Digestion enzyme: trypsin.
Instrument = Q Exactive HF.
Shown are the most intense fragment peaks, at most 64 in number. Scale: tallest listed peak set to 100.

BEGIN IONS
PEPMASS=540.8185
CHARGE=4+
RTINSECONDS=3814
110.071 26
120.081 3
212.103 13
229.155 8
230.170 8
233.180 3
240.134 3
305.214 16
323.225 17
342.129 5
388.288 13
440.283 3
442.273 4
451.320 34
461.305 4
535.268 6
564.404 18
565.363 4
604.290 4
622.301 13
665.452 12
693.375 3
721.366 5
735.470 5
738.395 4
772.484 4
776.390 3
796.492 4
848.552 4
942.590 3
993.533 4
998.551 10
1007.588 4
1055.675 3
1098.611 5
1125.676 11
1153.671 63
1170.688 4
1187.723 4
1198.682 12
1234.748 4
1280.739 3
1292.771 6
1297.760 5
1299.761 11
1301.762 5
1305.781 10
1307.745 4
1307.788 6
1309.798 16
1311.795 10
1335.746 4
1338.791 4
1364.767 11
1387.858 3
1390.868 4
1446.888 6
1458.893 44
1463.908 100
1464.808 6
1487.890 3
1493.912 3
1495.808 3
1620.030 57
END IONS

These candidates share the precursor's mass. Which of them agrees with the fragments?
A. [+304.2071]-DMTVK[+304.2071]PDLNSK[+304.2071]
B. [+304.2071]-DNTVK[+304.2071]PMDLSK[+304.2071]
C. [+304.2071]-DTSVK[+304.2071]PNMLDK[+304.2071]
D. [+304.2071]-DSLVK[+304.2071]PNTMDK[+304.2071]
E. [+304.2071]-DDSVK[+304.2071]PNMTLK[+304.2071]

Candidate E, [+304.2071]-DDSVK[+304.2071]PNMTLK[+304.2071]. Matched ions (b and y): 2 for A, 1 for B, 1 for C, 1 for D and 11 for E.

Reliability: very high
Fragment matches: 305.21 -> whole tag | 451.32 -> y1+ | 535.27 -> b2+ | 564.40 -> y2+ | 604.29 -> b3-H2O+ | 622.30 -> b3+ | 665.45 -> y3+ | 693.38 -> a4+ | 721.37 -> b4+ | 796.49 -> y4+ | 1007.59 -> y6+ | 1125.68 -> a5+ | 1153.67 -> b5+ | 1364.77 -> b7+ | 1495.81 -> b8+